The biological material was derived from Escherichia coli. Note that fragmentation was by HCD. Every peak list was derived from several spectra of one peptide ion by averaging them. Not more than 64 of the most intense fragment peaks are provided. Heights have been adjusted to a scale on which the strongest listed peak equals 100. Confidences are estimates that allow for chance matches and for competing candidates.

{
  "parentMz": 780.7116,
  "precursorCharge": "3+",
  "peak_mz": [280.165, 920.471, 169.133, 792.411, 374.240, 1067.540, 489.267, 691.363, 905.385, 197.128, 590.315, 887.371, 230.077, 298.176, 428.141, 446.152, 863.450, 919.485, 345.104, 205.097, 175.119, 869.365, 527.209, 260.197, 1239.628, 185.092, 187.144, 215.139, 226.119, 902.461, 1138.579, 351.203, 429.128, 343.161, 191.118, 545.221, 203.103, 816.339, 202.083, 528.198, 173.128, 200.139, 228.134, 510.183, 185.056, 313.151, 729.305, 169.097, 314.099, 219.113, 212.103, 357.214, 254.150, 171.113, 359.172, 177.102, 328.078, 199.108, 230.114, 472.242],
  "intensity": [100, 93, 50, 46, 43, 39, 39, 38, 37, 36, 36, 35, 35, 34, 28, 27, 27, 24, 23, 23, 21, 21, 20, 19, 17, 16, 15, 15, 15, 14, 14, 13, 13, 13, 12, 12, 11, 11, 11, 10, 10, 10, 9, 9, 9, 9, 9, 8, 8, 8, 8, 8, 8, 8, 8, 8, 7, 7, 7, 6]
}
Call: N[Deamidated]NDTVTTSAPVTAFGATTTN[Deamidated]NIK
Estimated confidence: low, 45%
Lower-ranked matches: NN[Deamidated]DTVTTSAPVTAFGATTTN[Deamidated]NIK (low, 45%)
Organism: Escherichia coli
Peak annotations (best match): y2 260.20, y3 374.24, y4 489.27, y5 590.32, y6 691.36, y7 792.41, y8 863.45, y9 920.47, y10 1067.54, y11 1138.58, y12 1239.63, b2 230.08, b3 345.10, b4 446.15, b5 545.22, b9 905.39, y3-NH3 357.21, y4-NH3 472.24, y9-H2O 902.46, b3-NH3 328.08, b4-H2O 428.14, b4-NH3 429.13, b5-H2O 527.21, b5-NH3 528.20, b7-H2O 729.31, b8-H2O 816.34, b9-H2O 887.37, a2 202.08, int AP 169.10, int PV-CO 169.13, int FG-CO 177.10, int TT-H2O 185.09, int AF-CO 191.12, int PV 197.13, int NI-CO 200.14, int TT 203.10, int FG 205.10, int GAT-H2O 212.10, int AF 219.11, int NI 228.13, int GAT 230.11, int PVT-H2O 280.17, int PVT 298.18, int N[Deamidated]NI 343.16